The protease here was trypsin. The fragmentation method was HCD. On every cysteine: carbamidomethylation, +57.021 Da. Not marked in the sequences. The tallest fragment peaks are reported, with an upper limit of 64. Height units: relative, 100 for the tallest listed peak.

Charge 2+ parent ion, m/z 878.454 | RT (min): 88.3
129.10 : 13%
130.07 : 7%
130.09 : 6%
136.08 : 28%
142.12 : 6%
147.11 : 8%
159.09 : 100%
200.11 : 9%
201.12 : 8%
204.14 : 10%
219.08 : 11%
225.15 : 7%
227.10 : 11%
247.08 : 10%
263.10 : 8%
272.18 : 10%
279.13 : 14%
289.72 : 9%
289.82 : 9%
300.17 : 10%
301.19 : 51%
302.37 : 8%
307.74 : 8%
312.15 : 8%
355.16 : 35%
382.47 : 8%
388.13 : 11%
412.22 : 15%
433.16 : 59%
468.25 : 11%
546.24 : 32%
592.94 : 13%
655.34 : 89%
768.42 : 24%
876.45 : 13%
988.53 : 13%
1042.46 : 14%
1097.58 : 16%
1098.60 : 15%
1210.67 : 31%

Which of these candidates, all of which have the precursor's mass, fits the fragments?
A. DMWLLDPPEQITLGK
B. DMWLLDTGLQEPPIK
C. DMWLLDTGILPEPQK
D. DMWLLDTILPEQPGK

Option D. The number of matched b and y ions is 7 for A, 6 for B, 6 for C and 10 for D.

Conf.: very high, 99%
Assignments: 129.10 y1-H2O, 130.09 y1-NH3, 147.11 y1, 159.09 imm(W), 204.14 y2, 219.08 a2, 227.10 int(PE), 247.08 b2, 272.18 int(WL-CO), 300.17 int(WL), 301.19 y3, 355.16 int(PEQ), 412.22 y4-NH3, 433.16 b3, 546.24 b4, 655.34 y6, 768.42 y7, 1097.58 y10, 1210.67 y11